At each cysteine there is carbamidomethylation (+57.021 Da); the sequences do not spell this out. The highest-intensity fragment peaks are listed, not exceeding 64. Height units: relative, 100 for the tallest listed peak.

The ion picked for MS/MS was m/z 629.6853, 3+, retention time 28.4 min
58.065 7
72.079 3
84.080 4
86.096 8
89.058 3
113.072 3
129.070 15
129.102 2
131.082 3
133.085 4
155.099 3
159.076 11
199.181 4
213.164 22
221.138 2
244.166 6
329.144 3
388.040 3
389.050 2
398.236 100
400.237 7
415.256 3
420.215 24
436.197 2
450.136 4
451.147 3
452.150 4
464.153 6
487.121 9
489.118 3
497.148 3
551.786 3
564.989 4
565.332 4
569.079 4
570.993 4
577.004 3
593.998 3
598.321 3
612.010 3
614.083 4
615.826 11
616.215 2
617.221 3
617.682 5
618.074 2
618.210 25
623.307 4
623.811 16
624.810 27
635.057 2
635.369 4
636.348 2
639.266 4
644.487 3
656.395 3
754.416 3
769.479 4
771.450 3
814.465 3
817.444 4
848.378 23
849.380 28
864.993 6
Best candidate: ASTSSTNLKDILADLIPK [80%]
Precursor neutral mass: 1886.034 Da
Assigned peaks:
imm K-NH3: 84.080
imm L/I: 86.096
y1-H2O: 129.102
a2: 131.082
b2: 159.076
y2: 244.166
b4-H2O: 329.144
y6: 656.395
y7: 769.479
y15²⁺: 814.465
y16²⁺: 864.993

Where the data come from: Taxon: Equus caballus. Recorded for this sample: material: spermatozoa; method: UHPLC-Q-TOF MS/MS, positive mode. Protease used: trypsin. For these spectra the fragmentation method was CID.